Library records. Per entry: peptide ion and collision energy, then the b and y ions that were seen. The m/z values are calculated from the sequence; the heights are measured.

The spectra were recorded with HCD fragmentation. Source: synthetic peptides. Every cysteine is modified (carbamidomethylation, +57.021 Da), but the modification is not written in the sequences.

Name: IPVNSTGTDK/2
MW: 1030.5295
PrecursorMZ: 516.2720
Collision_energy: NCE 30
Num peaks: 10
147.113 4 y1
211.144 6 b2
310.213 1 b3
420.209 2 y4
459.730 100 y9++
521.257 2 y5
608.289 4 y6
722.332 26 y7
821.400 20 y8
918.453 21 y9

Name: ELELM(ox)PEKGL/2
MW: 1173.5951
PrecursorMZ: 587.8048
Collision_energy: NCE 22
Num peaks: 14
132.102 14 y1
189.123 13 y2
243.134 13 b2
317.218 12 y3
372.177 8 b3
402.220 7 y7++
466.742 5 y8++
522.258 13 b9++
543.314 100 y5
632.296 15 b5
690.349 26 y6
803.433 14 y7
932.476 19 y8
1043.508 7 b9

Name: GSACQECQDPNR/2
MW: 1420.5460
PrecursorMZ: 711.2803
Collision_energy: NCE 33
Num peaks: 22
145.061 3 b2
175.119 7 y1
216.098 3 b3
289.162 4 y2
376.129 8 b4
386.215 100 y3
395.169 2 y6++
501.242 23 y4
504.187 4 b5
523.720 2 y8++
603.735 16 y9++
629.300 15 y5
633.230 4 b6
639.254 3 y10++
789.331 44 y6
793.260 2 b7
918.373 50 y7
921.319 1 b8
1036.346 4 b9
1046.432 35 y8
1206.463 14 y9
1277.500 2 y10

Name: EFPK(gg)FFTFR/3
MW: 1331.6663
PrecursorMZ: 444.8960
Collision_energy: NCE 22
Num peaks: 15
175.119 3 y1
212.121 4 y3++
277.118 10 b2
285.655 13 y4++
322.187 16 y2
359.190 10 y5++
382.192 2 b5++
423.235 82 y3
480.259 7 y6++
528.785 100 y7++
570.303 61 y4
602.319 2 y8++
616.309 2 b4
717.372 30 y5
763.377 3 b5

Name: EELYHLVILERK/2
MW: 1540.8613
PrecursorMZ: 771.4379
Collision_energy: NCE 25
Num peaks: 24
147.113 2 y1
259.092 31 b2
303.214 28 y2
372.177 48 b3
432.257 17 y3
504.322 60 y8++
535.240 13 b4
545.341 37 y4
585.853 59 y9++
642.395 77 y10++
658.425 67 y5
672.299 49 b5
698.385 76 b11++
706.917 28 y11++
757.493 100 y6
785.383 64 b6
870.577 82 y7
884.451 40 b7
997.535 24 b8
1007.636 81 y8
1110.619 7 b9
1170.699 22 y9
1239.662 11 b10
1283.783 5 y10

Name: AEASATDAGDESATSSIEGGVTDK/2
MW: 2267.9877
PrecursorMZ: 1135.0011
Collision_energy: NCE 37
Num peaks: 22
147.113 23 y1
201.087 93 b2
262.140 35 y2
272.124 37 b3
359.156 24 b4
363.187 79 y3
430.193 14 b5
462.256 15 y4
519.277 29 y5
531.241 7 b6
576.299 100 y6
646.268 7 b7
705.341 70 y7
818.425 18 y8
905.457 23 y9
992.490 28 y10
1093.537 29 y11
1164.574 16 y12
1251.606 23 y13
1380.649 10 y14
1552.697 12 y16
1623.734 5 y17

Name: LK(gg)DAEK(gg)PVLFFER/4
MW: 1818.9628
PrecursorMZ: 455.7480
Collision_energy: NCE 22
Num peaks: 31
175.119 5 y1
226.119 10 y3++
299.653 26 y4++
304.162 18 y2
305.163 3 b6+++
336.172 3 b5++
337.514 1 b7+++
356.195 4 y5++
370.536 1 b8+++
408.231 2 b9+++
451.230 100 y3
454.255 11 y7++
457.241 9 b6++
471.256 4 b3
505.767 5 b7++
506.277 3 b11+++
542.293 5 b4
555.301 87 b8++
569.634 3 y12+++
575.324 7 y8++
598.298 100 y4
611.843 66 b9++
639.846 2 y9++
671.336 11 b5
685.377 10 b10++
711.382 22 y5
732.878 1 y11++
810.451 2 y6
907.504 5 y7
913.474 11 b6
1109.595 1 b8